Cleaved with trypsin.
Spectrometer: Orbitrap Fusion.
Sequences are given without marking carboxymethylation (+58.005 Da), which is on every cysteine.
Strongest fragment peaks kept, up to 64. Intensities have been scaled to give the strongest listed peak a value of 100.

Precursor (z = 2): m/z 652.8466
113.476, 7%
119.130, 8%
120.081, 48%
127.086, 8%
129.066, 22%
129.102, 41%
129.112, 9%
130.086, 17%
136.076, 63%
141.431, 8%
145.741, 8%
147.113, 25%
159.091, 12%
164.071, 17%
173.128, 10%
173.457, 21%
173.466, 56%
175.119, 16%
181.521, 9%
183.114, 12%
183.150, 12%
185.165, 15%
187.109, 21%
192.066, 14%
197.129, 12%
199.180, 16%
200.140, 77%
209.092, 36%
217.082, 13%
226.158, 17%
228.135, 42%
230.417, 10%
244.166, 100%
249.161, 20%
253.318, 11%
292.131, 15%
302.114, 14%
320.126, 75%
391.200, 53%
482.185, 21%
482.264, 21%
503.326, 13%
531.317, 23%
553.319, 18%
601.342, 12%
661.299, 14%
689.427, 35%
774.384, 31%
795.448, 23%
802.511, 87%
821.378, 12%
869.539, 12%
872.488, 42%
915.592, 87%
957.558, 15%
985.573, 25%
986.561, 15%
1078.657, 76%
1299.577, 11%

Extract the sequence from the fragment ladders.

Precursor: m/z 652.8466; charge: 2+; neutral mass: 1303.679 Da.

Start at 19.018 (water plus a proton) and follow the y series from the C-terminus:
y1 147.113: +128.095 = K
y2 244.166: +97.053 = P
y(n) 531.317: +287.151 = possibly M + R
y(n) 872.488: +341.171 = an open gap
y(n) 985.573: +113.085 = L/I
Remaining mass between the last y ion and MH+: 319.11 = an open gap

b ions in order from the N-terminus, measured from a proton (1.007):
b1 192.066: +191.059 = Y with the terminal +27.99
b2 320.126: +128.060 = Q
b(n) 661.299: +341.173 = an open gap
b(n) 774.384: +113.085 = L/I

The complement of y 872.488 lies 228.09 from b 661.299: possibly D + L/I, or E + V, or M + P, or N + N

Putting the steps together: [Formyl]-YQL(228.09 Da)L(287.151 Da)PK. This is not a full sequence. L stands for leucine or isoleucine, which have the same mass.

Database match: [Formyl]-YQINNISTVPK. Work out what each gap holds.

The gap of 228.09 is NN, calculated 228.086.
The gap of 287.151 is STV, calculated 287.148.
The peptide's calculated mass is 1303.677 Da.

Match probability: 90%
Assigned peaks: 129.102 (y1-H2O) | 130.086 (y1-NH3) | 136.076 (Y immonium) | 147.113 (y1) | 164.071 (a1) | 192.066 (b1) | 226.158 (y2-H2O) | 244.166 (y2) | 292.131 (a2) | 302.114 (b2-H2O) | 320.126 (b2) | 531.317 (y5) | 661.299 (b5) | 774.384 (b6) | 872.488 (y8) | 985.573 (y9)